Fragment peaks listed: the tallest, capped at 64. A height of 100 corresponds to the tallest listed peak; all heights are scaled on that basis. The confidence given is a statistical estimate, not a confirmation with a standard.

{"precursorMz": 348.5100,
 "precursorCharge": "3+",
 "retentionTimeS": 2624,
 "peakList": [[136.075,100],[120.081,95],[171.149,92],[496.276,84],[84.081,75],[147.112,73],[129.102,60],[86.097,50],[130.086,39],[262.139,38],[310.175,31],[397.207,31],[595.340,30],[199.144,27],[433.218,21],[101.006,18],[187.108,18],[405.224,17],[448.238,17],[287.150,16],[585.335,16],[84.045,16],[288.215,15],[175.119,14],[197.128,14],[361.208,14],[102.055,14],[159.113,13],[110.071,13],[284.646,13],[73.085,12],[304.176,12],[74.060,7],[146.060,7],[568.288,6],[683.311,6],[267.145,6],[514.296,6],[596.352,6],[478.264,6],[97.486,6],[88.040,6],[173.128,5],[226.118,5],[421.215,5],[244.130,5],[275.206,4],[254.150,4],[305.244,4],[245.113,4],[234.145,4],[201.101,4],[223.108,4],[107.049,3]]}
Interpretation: FREYSVDK
Conf.: 0.99
Other candidates: none
Molecular formula: C47H70N12O15
Monoisotopic mass: 1042.5084 Da
Mass error: -0.2 ppm
Bonds covered: 6 of 7
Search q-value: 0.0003
Organism: Saccharomyces cerevisiae
Measured neutral mass: 1042.508 Da
Marked peaks:
- y1++, 74.060
- imm. E-H2O, 84.045
- imm. K-NH3, 84.081
- imm. D, 88.040
- imm. E, 102.055
- imm. F, 120.081
- y1-H2O, 129.102
- y1-NH3, 130.086
- imm. Y, 136.075
- y1, 147.112
- y2-H2O, 244.130
- y2-NH3, 245.113
- y2, 262.139
- b2-NH3, 287.150
- b2, 304.176
- y3, 361.208
- a3, 405.224
- b3, 433.218
- y4, 448.238
- b5, 683.311

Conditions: Derived from Saccharomyces cerevisiae. Sample conditions: material: whole cell lysate, affinity pulldown eluate; medium: YPD; time: mid-exponential phase. The proteins had been digested by trypsin. Measurements were performed with Q Exactive as the instrument.